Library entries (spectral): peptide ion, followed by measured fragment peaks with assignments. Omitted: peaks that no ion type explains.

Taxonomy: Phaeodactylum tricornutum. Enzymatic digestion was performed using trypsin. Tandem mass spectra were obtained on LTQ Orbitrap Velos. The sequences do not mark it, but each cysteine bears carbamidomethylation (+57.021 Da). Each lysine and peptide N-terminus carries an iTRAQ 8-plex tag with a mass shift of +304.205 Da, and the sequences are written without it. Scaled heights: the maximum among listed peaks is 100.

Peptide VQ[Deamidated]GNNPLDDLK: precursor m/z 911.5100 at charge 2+
305.2110 60 intact tag
404.2800 59 b1
451.3160 56 y1
533.3210 27 b2
564.3970 74 y2
679.4330 71 y3
818.4250 31 b5
903.0130 75 precursor-NH3 2+
1004.5950 26 y6
1143.5970 100 b8
1258.6230 53 b9
1289.7050 31 y9
1418.7410 33 y10
Chance of being right: 0.99